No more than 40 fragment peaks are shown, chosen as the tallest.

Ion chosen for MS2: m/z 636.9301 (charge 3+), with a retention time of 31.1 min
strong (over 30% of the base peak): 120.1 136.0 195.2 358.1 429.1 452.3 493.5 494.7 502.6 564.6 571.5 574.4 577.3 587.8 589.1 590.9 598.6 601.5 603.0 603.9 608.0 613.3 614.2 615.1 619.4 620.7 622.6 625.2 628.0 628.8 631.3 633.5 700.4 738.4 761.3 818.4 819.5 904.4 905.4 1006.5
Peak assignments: 120.1 is immonium F | 136.0 is immonium Y | 195.2 is b2 | 358.1 is b3 | 429.1 is y4 | 452.3 is b9^2 | 502.6 is b10^2 | 614.2 is y6 | 631.3 is b6 | 761.3 is y7 | 818.4 is y8 | 819.5 is y8+i | 905.4 is y9 | 1006.5 is y10
Likeliest peptide: GHYESGSGQTSGFGQHESG
Confidence in the match: 0.99
Modifications: none
Calculated mass: 1907.7670 Da
Share of listed intensity explained: 38%
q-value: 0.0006
Species: Homo sapiens
Cleavage: one end was not made by the enzyme
Order not fixed by the main ion series: G1-H2, E4-G6, S7-Q9, G14-Q15, H16-G19

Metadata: The analysed material came from Homo sapiens. The protease here was trypsin. Tandem mass spectra were obtained on Orbitrap Fusion by means of HCD fragmentation. The fragment scans are low resolution (about ±0.5 m/z).